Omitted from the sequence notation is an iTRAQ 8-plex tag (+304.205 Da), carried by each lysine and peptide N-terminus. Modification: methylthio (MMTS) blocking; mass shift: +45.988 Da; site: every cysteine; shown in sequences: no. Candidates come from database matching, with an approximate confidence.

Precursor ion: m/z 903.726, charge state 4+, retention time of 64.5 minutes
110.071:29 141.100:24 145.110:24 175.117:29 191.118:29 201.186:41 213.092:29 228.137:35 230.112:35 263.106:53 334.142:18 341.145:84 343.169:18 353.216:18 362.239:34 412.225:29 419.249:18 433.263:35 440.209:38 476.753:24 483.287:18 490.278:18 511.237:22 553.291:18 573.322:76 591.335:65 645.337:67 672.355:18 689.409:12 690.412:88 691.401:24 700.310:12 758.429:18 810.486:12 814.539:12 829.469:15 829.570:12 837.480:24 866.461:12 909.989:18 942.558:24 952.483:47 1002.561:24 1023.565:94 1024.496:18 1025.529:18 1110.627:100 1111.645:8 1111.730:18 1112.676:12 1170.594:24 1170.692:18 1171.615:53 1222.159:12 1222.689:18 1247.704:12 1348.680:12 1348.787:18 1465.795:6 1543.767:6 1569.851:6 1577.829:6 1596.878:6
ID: GAGTVFDAFPDQVAIQLNDTHPALAIPELMR, 99%
Molecular formula: C155[13C]7H255N42[15N]O48S
Monoisotopic mass: 3610.8761 Da
Backbone bonds with an ion: 17 of 30
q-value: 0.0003
From protein: Glycogen phosphorylase, liver form (PYGL, P06737)
Residues: 322-352
Neutral mass: 3610.875 Da
Peak assignments:
* 110.071 = imm H
* 175.117 = y1
* 334.142 = int(FDA)
* 341.145 = int(PDQ)
* 362.239 = b1
* 419.249 = y3
* 433.263 = b2
* 573.322 = b4-H2O
* 591.335 = b4
* 645.337 = y5
* 690.412 = b5
* 758.429 = y6
* 829.469 = y7
* 837.480 = b6
* 909.989 = y16++
* 942.558 = y8
* 1023.565 = b8
* 1110.627 = y10
* 1170.594 = b9
* 1247.704 = y11
* 1577.829 = y14

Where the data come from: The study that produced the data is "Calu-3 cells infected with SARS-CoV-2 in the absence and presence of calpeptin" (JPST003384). The sample derives from Homo sapiens. Sample details: strain: Calu-3; material: cells. Proteolytic enzyme: trypsin. These spectra were measured on TripleTOF 5600.